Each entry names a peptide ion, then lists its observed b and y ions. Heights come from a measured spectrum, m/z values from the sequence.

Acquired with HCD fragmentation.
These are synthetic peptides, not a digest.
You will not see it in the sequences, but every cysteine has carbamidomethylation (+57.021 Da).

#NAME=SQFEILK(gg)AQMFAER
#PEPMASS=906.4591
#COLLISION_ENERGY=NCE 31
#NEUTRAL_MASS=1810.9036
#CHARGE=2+
# mz Abund assignment
175.119 0.14 y1
216.098 0.73 b2
304.162 0.07 y2
363.166 0.26 b3
375.199 0.15 y3
492.209 0.48 b4
522.267 0.20 y4
547.774 0.04 y8^2
604.316 0.08 y9^2
605.293 0.21 b5
653.308 0.21 y5
660.858 0.05 y10^2
718.377 0.09 b6
719.363 0.03 b11^2
781.366 0.35 y6
798.914 0.07 y12^2
852.403 1.00 y7
960.515 0.06 b7
1031.552 0.04 b8
1094.541 0.80 y8
1159.611 0.02 b9
1207.625 0.77 y9
1320.709 0.34 y10
1449.752 0.16 y11
1596.820 0.10 y12

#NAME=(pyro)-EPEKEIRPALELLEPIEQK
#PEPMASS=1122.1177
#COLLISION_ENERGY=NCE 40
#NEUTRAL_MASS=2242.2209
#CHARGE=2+
# mz Abund assignment
147.113 0.44 y1
209.092 0.19 b2
275.171 0.42 y2
338.135 0.06 b3
404.214 0.37 y3
466.230 0.11 b4
516.777 0.11 b9^2
517.298 0.14 y4
573.319 0.23 b10^2
595.272 0.42 b5
614.351 0.74 y5
637.841 1.00 b11^2
694.383 0.62 b12^2
708.356 0.25 b6
743.393 0.09 y6
750.925 0.10 b13^2
815.446 0.08 b14^2
856.477 0.04 y7
863.972 0.03 b15^2
864.457 0.41 b7
961.510 0.02 b8
1032.547 0.09 b9
1066.602 0.03 y18^2
1145.631 0.16 b10
1274.674 0.78 b11
1387.758 0.35 b12
1500.842 0.23 b13
1535.879 0.02 y13
1629.885 0.81 b14
1726.937 0.03 b15
1840.021 0.04 b16
1969.064 0.07 b17

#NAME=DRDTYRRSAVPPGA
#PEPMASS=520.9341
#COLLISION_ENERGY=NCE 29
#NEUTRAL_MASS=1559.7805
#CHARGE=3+
# mz Abund assignment
244.129 0.30 y3
272.135 0.06 b2
341.182 1.00 y4
387.162 0.48 b3
404.191 0.02 b6^2
482.241 0.11 b7^2
537.296 0.04 y10^2
561.276 0.11 b9^2
587.820 0.89 y11^2
610.810 0.50 b10^2
645.333 0.13 y12^2
659.337 0.06 b11^2
736.374 0.06 b13^2